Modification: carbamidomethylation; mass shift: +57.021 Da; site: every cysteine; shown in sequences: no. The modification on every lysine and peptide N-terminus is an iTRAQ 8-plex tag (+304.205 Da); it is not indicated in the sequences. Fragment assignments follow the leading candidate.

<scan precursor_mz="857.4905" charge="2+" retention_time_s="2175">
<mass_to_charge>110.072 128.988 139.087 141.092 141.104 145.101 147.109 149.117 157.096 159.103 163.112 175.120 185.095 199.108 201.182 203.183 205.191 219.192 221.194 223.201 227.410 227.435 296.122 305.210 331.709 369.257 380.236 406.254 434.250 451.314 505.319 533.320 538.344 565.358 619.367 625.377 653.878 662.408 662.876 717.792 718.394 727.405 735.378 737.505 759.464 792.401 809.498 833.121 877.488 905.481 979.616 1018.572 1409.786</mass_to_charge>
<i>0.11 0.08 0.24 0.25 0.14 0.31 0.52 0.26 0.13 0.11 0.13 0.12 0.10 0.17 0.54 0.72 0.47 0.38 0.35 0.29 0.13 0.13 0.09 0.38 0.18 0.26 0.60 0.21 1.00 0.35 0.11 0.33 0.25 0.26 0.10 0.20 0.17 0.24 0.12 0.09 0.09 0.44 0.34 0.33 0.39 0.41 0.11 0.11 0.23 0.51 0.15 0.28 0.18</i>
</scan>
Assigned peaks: [(305.210, "whole tag"), (406.254, "a1"), (434.250, "b1"), (451.314, "y1"), (505.319, "a2"), (533.320, "b2"), (538.344, "y2"), (625.377, "y3"), (735.378, "b4"), (792.401, "b5"), (809.498, "y5"), (877.488, "a6"), (905.481, "b6"), (979.616, "y7"), (1018.572, "b7")]
Potential peptides:
1. EVSDGLLASSK (high)
Formula: C60[13C]14H128N18[15N]2O25 | Calculated mass: 1712.9770 Da | Mass error: -6.1 ppm | Explained intensity: 34% | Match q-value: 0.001 | Measured neutral mass: 1712.966 Da | Order not shown by the fragments: S3-D4

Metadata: The sample was obtained from Capra hircus. Proteolysis was carried out with trypsin. The instrument used was Q Exactive HF.